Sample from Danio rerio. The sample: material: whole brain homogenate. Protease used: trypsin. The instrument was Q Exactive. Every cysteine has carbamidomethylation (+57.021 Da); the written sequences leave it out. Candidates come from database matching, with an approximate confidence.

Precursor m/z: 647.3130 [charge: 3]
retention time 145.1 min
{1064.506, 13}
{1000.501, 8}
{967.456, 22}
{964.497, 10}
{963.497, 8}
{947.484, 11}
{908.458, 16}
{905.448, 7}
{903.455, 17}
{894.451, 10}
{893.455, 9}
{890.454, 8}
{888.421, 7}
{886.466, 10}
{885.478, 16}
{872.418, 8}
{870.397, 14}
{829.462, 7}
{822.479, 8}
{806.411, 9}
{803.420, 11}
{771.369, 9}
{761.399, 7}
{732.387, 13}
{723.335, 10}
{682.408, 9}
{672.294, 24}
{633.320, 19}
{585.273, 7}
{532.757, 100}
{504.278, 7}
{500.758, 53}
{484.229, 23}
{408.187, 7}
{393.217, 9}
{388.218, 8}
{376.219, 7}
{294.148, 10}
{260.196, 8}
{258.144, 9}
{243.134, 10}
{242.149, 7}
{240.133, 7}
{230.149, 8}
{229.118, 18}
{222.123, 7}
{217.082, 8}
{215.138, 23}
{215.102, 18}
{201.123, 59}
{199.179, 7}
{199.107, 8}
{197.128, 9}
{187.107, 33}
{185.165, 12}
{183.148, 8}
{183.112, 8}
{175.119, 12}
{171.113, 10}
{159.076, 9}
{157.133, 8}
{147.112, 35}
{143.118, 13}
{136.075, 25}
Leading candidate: EAVM(ox)GVENFGSAVEQTQK
Chance of being right: 0.90
Mods: oxidation on M4
Elemental formula: C81H130N22O31S
Monoisotopic mass: 1938.8993 Da
Precursor error: +9.2 ppm
Cleavages seen: 8 of 17
Species: Danio rerio
Assigned peaks: [(147.112, "y1"), (258.144, "y2-NH3"), (376.219, "y3"), (393.217, "y7-H2O++"), (504.278, "y4"), (585.273, "b6-H2O"), (633.320, "y5"), (732.387, "y6"), (803.420, "y7"), (890.454, "y8"), (947.484, "y9")]
Likely co-fragmented peptide: DIPPFSQDVM(ox)K, 2+, precursor 646.81. Ions: b2 229.118, y2 294.148, y6 723.335, y7 870.397, y8 967.456, y9 1064.506